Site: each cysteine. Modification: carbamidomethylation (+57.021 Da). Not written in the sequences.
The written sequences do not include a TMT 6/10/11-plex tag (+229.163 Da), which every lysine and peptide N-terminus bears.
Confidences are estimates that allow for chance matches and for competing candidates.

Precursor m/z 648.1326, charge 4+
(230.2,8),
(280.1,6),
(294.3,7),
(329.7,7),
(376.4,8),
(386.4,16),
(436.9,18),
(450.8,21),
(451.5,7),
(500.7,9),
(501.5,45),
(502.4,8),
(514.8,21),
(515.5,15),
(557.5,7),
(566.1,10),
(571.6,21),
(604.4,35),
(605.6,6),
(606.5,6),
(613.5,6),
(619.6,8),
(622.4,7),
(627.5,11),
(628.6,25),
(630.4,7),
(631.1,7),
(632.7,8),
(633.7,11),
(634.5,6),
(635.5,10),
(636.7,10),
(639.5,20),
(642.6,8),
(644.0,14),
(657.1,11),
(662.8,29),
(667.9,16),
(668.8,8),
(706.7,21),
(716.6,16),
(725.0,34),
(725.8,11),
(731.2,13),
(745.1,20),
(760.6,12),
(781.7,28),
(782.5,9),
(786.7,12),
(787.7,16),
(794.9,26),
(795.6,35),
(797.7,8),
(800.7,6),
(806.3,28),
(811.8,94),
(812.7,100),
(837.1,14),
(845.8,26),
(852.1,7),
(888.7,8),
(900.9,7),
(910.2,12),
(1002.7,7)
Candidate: KALEQLNGFELAGRPMK
Estimated probability: 99%
Chemical formula: C108[13C]12H200N27[15N]3O30S | Precursor error: -2.6 ppm | Matched intensity: 40% | Order taken from the database: A12-G13, P15-M16
Identified fragments: y_1 at 376.4, y_3 at 604.4, y_4 at 760.6, y_6 at 888.7, y_7++ at 501.5, y_8++ at 566.1, y_9++ at 639.5, y_10++ at 667.9, y_11++ at 725.0, y_12++ at 781.7, y_13++ at 845.8, y_14++ at 910.2, b_1++ at 294.3, b_2++ at 329.7, b_3++ at 386.4, b_4++ at 450.8, b_5++ at 514.8, b_6++ at 571.6, b_7++ at 628.6, b_8++ at 657.1, b_10++ at 794.9, precursor-H2O++++ at 644.0, y_3 M+1 at 605.6

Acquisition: The sample was taken from Homo sapiens. Peptides were produced with trypsin as the protease. Spectra from Orbitrap Fusion Lumos, fragmentation method CID. Expect fragment mass errors of up to 0.5 m/z.